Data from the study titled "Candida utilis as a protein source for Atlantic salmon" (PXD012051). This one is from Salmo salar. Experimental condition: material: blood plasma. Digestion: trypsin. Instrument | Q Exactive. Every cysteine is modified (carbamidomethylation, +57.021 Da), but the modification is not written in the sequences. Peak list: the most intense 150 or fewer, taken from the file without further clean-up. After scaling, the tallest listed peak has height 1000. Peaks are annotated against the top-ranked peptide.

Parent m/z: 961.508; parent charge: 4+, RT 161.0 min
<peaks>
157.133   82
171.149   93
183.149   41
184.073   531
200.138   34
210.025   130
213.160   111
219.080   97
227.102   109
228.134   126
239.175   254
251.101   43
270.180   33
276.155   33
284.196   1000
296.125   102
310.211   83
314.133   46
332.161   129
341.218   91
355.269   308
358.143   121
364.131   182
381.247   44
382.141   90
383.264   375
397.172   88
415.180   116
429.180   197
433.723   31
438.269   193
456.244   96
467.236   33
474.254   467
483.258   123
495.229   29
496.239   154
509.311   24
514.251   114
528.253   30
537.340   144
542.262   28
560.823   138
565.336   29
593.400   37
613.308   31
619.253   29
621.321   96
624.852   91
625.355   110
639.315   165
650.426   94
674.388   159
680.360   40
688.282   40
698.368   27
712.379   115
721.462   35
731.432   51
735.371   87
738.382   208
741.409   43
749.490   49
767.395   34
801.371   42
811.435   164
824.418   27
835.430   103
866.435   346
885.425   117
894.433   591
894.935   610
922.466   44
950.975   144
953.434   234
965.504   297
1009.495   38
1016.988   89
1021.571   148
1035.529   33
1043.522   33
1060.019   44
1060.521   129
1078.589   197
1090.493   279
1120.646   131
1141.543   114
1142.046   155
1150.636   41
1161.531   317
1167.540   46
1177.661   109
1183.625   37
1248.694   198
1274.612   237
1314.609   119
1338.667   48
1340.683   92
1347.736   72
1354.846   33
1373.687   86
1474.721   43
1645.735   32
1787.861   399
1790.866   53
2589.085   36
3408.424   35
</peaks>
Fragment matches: 276.16 is y2; 474.25 is y4; 621.32 is y5; 735.37 is y6; 953.43 is y8; 1090.49 is y9; 1161.53 is y10; 1274.61 is y11; 1373.69 is y12; 1474.72 is y13; 1787.86 is y16; 894.43 is y16^2; 950.98 is y17^2; 1060.02 is y19^2; 1141.54 is y20^2; 284.20 is b3; 383.26 is b4; 456.24 is y4-18; 885.43 is y16-18^2; 738.38 is b7-18; 157.13 is a2; 355.27 is a4; 270.18 is int. AVV; 296.13 is int. PSE-18; 314.13 is int. PSE; 332.16 is int. SML; 341.22 is int. QVL; 364.13 is int. YSM-18; 382.14 is int. YSM; 415.18 is int. PSET; 495.23 is int. YSML; 514.25 is int. PSETV; 894.94 is y16^2 iso1; 1142.05 is y20^2 iso1
Interpretation: LAVVPEM[Oxidation]APVVQVLVYSMLPSETVIAHSMNFPTEK
Estimated probability: 85%
Next best: nothing close
PTMs: oxidation on M7
Monoisotopic mass: 3841.9708 Da
Backbone bonds with an ion: 16 of 34
Protein: Alpha-2-macroglobulin (LOC106580921, A0A1S3NRT6)
Species: Salmo salar
Neutral mass: 3842.003 Da
Residues whose order the peaks leave open: L1-V3, P5-V15, S17-M18, P20-E22, S28-M29, P32-T33, E34-K35